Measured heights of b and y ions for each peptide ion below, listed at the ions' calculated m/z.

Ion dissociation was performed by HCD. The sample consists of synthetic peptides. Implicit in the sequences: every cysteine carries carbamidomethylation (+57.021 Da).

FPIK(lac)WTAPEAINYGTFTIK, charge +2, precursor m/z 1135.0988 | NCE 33
147.113=0.11 = y_1 / 245.128=0.51 = b_2 / 260.197=0.07 = y_2 / 358.213=0.21 = b_3 / 361.245=0.16 = y_3 / 508.313=0.13 = y_4 / 558.329=0.57 = b_4 / 571.798=0.02 = b_9 2+ / 607.316=0.07 = b_10 2+ / 609.361=0.09 = y_5 /
666.382=0.28 = y_6 / 677.356=0.02 = y_12 2+ / 744.408=0.17 = b_5 / 802.411=0.02 = b_13 2+ / 829.445=0.22 = y_7 / 845.456=0.14 = b_6 / 916.493=0.18 = b_7 / 943.488=0.34 = y_8 / 1056.572=0.11 = y_9 / 1127.609=0.11 = y_10 /
1142.588=0.03 = b_9 / 1213.625=0.10 = b_10 / 1256.652=0.05 = y_11 / 1326.709=0.04 = b_11 / 1353.705=1.00 = y_12 / 1424.742=0.32 = y_13 / 1440.752=0.04 = b_12 / 1525.790=0.42 = y_14 / 1711.869=0.21 = y_15 / 1911.985=0.03 = y_16

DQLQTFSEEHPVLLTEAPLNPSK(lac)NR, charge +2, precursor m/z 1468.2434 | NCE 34
175.119=0.15 = y_1 / 244.093=0.41 = b_2 / 357.177=0.25 = b_3 / 586.283=0.14 = b_5 / 673.363=0.47 = y_5 / 733.352=0.10 = b_6 / 787.406=0.18 = y_6 / 997.543=0.55 = y_8 / 1068.580=0.41 = y_9 / 1197.622=0.20 = y_10 /
1215.528=0.36 = b_10 / 1298.670=0.40 = y_11 / 1411.754=0.22 = y_12 / 1524.838=0.26 = y_13 / 1720.959=1.00 = y_15 / 1858.018=0.17 = y_16 / 1867.907=0.10 = b_16

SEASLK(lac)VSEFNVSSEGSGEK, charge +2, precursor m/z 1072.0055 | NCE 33
147.113=0.07 = y_1 / 217.082=0.29 = b_2 / 276.155=0.02 = y_2 / 288.119=0.23 = b_3 / 333.177=0.08 = y_3 / 375.151=0.14 = b_4 / 420.209=0.09 = y_4 / 477.230=0.32 = y_5 / 488.235=0.14 = b_5 / 606.273=0.14 = y_6 /
688.351=0.11 = b_6 / 693.305=0.29 = y_7 / 780.337=0.61 = y_8 / 787.420=0.04 = b_7 / 879.405=0.19 = y_9 / 993.448=0.27 = y_10 / 1140.517=0.33 = y_11 / 1269.559=0.20 = y_12 / 1356.591=1.00 = y_13 / 1455.660=0.54 = y_14 /
1655.776=0.19 = y_15 / 1768.860=0.02 = y_16

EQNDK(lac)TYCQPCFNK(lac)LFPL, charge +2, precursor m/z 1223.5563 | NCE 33
132.102=0.01 = y_1 / 229.155=1.00 = y_2 / 258.108=0.04 = b_2 / 372.151=0.01 = b_3 / 376.223=0.15 = y_3 / 487.178=0.02 = b_4 / 687.294=0.03 = b_5 / 748.357=0.03 = y_11 2+ / 788.342=0.02 = b_6 / 951.405=0.02 = b_7